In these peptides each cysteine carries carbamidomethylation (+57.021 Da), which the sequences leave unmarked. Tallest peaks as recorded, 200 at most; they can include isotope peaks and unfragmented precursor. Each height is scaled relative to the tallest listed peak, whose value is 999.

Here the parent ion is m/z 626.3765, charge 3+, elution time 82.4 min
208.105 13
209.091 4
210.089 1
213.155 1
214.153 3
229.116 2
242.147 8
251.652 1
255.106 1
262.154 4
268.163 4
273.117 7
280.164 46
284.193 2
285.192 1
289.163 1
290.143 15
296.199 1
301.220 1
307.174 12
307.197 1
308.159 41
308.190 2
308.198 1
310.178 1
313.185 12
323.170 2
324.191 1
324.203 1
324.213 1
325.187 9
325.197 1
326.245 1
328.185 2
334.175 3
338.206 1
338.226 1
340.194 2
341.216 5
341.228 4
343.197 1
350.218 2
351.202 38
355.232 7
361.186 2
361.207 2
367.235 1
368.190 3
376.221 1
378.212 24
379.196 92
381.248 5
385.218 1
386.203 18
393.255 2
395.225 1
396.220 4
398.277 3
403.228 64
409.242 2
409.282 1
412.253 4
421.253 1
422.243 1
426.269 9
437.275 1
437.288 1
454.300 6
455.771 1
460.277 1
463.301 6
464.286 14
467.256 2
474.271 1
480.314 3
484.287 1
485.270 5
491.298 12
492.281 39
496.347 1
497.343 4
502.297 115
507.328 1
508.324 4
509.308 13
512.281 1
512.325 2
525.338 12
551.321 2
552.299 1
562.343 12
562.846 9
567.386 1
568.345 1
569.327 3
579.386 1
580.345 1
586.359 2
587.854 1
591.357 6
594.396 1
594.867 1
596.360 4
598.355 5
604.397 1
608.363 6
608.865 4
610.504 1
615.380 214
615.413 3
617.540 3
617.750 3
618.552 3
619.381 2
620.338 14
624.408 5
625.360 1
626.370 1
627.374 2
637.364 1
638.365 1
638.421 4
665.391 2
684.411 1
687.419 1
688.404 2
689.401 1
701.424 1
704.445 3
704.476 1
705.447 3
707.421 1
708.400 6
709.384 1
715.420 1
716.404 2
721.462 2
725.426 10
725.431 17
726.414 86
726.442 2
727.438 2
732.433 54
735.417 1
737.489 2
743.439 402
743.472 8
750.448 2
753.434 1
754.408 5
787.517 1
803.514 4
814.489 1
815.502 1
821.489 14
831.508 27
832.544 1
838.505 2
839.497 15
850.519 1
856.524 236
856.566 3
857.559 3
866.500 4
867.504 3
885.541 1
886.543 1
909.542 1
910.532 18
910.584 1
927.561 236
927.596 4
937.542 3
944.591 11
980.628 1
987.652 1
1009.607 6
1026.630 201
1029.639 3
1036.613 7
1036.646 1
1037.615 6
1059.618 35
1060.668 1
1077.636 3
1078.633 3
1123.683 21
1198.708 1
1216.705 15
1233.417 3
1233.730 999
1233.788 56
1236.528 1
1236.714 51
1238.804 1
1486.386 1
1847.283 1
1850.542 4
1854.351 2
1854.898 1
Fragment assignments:
290.143,y2 +DR
403.228,y3 +L
502.297,y4 +V
251.652,y4^2
615.380,y5 +L
308.190,y5^2
743.439,y6 +Q
856.524,y7 +L
927.561,y8 +A
464.286,y8^2
1026.630,y9 +V
1123.683,y10 +P
562.343,y10^2
242.147,b4^2
273.117,y2-17
385.218,y3-18
386.203,y3-17
484.287,y4-18
485.270,y4-17
598.355,y5-17
725.431,y6-18
726.414,y6-17
838.505,y7-18
839.497,y7-17
909.542,y8-18
910.532,y8-17
455.771,y8-17^2
1009.607,y9-17
866.500,y16-17^2
229.116,internal LD
268.163,internal PVA
313.185,internal ALQ
326.245,internal LVL
328.185,internal VLD
341.216,internal QLV
355.232,internal LQL
381.248,internal PVAL
412.253,internal VALQ
426.269,internal ALQL
454.300,internal LQLV
509.308,internal PVALQ
562.846,y10^2 iso1
Candidate sequences: {"KEPKLASPVALQLVLDR": 0.99}
Modified residues: none
Formula: C85H149N23O24
Cleavages seen: 10 of 16
Measured neutral mass: 1876.108 Da
Stretches of unproven order: K1-K4, L5-S7, D16-R17

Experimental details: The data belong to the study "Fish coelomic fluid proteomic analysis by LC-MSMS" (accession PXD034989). The enzyme used for digestion was trypsin. Instrument used: timsTOF Pro.